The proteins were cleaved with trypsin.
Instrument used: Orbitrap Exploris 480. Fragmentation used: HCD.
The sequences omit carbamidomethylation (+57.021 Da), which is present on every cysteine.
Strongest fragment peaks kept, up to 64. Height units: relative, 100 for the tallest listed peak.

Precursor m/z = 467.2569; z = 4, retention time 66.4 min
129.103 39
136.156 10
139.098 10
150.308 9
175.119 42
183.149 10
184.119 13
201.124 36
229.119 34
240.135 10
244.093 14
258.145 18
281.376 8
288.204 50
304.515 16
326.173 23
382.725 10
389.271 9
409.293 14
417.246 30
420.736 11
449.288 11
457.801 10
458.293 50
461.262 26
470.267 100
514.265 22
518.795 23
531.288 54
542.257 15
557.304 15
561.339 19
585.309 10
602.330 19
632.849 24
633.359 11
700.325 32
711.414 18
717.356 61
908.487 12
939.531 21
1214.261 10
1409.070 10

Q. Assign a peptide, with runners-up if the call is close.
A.
  VEKPRVETPIDANEIR (prob. 0.99)

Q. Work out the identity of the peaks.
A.
  470.267 b8++
  717.356 y6
  531.288 y4
  288.204 y2
  175.119 y1
  201.124 a2
  229.119 b2
  700.325 y6-NH3
  417.246 y3
  461.262 b8-H2O++
  632.849 b11++
  326.173 internal PID
  518.795 b9++
  514.265 y4-NH3
  939.531 b8
  602.330 y5
  258.145 internal EK
  244.093 internal NE
  240.135 internal EK-H2O
  585.309 y5-NH3

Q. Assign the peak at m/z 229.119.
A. m/z 229.119 is identified as b2, representing the first 2 residues (VE), charge 1+.